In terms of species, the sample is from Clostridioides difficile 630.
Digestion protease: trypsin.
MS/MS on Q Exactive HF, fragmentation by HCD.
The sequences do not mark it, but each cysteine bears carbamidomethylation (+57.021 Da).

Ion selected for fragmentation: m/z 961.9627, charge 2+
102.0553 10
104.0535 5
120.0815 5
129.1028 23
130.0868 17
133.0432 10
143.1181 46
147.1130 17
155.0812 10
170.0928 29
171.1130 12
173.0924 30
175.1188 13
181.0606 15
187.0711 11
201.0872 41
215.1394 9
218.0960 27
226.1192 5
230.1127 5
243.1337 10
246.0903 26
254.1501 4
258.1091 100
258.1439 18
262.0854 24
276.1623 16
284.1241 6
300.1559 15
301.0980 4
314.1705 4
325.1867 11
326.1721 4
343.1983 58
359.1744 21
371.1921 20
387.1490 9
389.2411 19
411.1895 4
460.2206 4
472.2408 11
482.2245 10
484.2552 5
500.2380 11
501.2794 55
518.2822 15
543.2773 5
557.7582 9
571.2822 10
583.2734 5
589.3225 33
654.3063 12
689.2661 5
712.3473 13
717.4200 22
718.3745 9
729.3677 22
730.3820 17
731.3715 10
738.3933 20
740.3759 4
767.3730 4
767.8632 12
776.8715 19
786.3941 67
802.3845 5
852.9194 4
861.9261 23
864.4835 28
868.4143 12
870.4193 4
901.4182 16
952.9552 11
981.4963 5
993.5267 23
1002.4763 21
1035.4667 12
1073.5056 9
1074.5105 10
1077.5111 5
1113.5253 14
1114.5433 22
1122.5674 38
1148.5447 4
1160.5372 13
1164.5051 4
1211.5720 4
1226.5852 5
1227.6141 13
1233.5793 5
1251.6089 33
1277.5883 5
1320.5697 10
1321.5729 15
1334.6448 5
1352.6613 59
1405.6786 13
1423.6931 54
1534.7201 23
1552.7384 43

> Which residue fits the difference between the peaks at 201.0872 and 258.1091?
The spacing of 57.0219 matches glycine (G), whose residue mass is 57.0215.

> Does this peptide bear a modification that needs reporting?
Modifications to report: none.

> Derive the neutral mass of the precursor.
A neutral mass of 1921.911 Da follows from (m/z − 1.00728) × 2.

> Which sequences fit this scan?
AEGIEATEEEFKAELEK
Confidence in the match: 0.99
Other possibilities: none

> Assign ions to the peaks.
  102.0553 E immonium
  120.0815 F immonium
  129.1028 y1-H2O+
  130.0868 y1-NH3+
  143.1181 GI-CO internal
  147.1130 y1+
  171.1130 GI internal
  173.0924 a2+
  187.0711 EG internal
  201.0872 b2+
  215.1394 IE-CO internal
  230.1127 a3+
  243.1337 IE internal
  258.1091 b3+
  258.1439 y2-H2O+
  300.1559 EGI internal
  314.1705 IEA internal
  343.1983 a4+
  371.1921 b4+
  389.2411 y3+
  472.2408 a5+
  482.2245 b5-H2O+
  500.2380 b5+
  518.2822 y4+
  589.3225 y5+
  654.3063 b7-H2O+
  712.3473 y12++
  717.4200 y6+
  776.8715 y13++
  852.9194 y15-H2O++
  861.9261 y15++
  864.4835 y7+
  952.9552 p-H2O++
  993.5267 y8+
  1122.5674 y9+
  1251.6089 y10+
  1334.6448 y11-H2O+
  1352.6613 y11+
  1405.6786 y12-H2O+
  1423.6931 y12+
  1552.7384 y13+

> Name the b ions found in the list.
b2, b3, b4 and b5.

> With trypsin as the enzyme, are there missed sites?
n = 1; after K12.

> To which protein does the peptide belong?
Trigger factor (tig, Q180E9), residues 368 to 384.